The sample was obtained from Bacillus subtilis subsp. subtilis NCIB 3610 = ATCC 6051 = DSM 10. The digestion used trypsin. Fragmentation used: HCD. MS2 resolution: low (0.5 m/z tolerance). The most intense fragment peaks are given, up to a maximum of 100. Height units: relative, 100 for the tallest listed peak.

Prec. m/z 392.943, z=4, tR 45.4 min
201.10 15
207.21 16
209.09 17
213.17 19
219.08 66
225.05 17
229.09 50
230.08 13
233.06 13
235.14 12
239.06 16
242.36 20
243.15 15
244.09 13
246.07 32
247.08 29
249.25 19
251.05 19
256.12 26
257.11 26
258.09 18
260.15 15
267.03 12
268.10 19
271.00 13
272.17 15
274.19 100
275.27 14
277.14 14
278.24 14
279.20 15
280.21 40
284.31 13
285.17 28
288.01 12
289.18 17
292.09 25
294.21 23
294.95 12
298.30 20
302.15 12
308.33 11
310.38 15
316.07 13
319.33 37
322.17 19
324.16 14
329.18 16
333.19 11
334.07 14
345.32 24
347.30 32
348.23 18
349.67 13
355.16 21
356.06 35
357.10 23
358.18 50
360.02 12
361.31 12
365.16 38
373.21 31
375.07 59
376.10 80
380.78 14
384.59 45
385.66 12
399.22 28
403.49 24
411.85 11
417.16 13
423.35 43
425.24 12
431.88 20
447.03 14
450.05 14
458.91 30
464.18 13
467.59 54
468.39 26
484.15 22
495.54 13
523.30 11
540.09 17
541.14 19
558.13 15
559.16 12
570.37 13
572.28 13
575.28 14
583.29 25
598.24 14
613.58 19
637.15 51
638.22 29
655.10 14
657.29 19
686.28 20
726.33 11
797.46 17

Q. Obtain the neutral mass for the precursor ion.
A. The value is 1567.743 Da, the product of (m/z − 1.00728) and 4.

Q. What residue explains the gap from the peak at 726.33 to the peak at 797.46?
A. The spacing of 71.13 matches alanine (A), whose residue mass is 71.04.

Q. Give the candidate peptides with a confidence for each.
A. DWDAFHAIEHSLK
Estimated probability: 0.99
Could also be: none close

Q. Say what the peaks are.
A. 274.19 = a2; 467.59 = y8++; 423.35 = y11+++; 347.30 = y3; 399.22 = y7++ or b3-H2O; 484.15 = y4; 797.46 = y7; 260.15 = y2; 417.16 = b3; 302.15 = b2; 726.33 = y6

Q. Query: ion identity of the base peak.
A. mz=274.19; ion=a2; description=the first 2 residues (DW), charge 1+, minus CO

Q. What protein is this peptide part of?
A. Urocanate hydratase (hutU, P25503), residues 57 to 69.

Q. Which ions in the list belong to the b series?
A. b2 and b3.

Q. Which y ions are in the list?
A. y2, y3, y4, y6, y7, y8 and y11.